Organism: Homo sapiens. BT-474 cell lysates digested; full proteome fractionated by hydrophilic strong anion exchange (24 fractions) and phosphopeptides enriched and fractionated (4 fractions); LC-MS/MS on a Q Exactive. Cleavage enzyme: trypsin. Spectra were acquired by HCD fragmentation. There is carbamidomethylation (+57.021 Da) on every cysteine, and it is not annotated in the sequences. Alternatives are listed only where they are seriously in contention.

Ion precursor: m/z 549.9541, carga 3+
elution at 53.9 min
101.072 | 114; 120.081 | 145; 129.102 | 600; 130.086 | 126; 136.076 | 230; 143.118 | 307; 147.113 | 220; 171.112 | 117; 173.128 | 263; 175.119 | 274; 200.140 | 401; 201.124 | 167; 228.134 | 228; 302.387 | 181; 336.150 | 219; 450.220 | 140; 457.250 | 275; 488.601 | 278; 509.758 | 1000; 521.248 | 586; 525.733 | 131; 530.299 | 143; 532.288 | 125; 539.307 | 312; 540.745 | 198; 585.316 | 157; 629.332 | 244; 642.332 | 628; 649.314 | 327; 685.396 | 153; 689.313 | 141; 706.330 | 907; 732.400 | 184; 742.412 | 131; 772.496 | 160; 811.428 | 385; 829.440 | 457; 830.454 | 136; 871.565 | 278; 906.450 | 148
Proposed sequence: AKGLDGSLSIGQGM(+15.99)AAR (near certain)
Formula: C67H118N22O24S | From protein: Cyclin-dependent kinase-like 5 (CDKL5, O76039) | Taxon: Homo sapiens | Neutral mass: 1646.840 Da | Residues whose order the peaks leave open: A1-K2, G3-S7, G13-A16
Assigned peaks:
101.072,immonium Q
120.081,b3-H2O(2+)
175.119,y1
200.140,b2
457.250,y5-CH4SO
521.248,y5
629.332,b7
642.332,y7-CH4SO
649.314,y6
689.313,y7-NH3
706.330,y7
742.412,b8
811.428,b9-H2O
829.440,b9
906.450,y9